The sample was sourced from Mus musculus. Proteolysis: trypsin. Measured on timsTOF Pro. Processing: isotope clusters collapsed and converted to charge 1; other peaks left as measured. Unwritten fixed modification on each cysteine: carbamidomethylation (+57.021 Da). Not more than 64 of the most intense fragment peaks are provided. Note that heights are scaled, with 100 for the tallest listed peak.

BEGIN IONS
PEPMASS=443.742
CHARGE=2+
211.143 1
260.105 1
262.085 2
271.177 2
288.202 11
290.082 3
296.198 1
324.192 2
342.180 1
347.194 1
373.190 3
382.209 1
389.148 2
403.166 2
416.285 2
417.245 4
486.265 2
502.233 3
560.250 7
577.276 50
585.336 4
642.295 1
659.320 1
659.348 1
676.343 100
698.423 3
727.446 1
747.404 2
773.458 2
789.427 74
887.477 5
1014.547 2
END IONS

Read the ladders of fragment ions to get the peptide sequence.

Precursor: m/z 443.742; charge: 2+; neutral mass: 885.469 Da.

y ladder from the C-terminus, baseline water + proton = 19.018:
y2 288.202: +269.184 = tentatively L/I + R, order unknown
y3 417.245: +129.043 = E
y4 577.276: +160.031 = C(+57.02)
y5 676.343: +99.067 = V
y6 789.427: +113.084 = L/I
Between the last y ion and the whole peptide (MH+): 97.05 = P

Sequence with mass gaps: PLVCE{269.184}. I and L are not distinguished.

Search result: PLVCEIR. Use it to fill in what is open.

IR accounts for the 269.184 gap (calc. 269.185).
Whole peptide: calculated 885.474 Da, measured 885.469.

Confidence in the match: 0.99
What each peak is: b(2) = 211.143, int. VC = 260.105, int. CE-CO = 262.085, y(2)-NH3 = 271.177, y(2) = 288.202, int. CE = 290.082, int. LVC = 373.190, int. VCE = 389.148, int. CEI = 403.166, y(3) = 417.245, int. LVCE = 502.233, y(4)-NH3 = 560.250, y(4) = 577.276, y(5)-NH3 = 659.320, y(5) = 676.343, y(6) = 789.427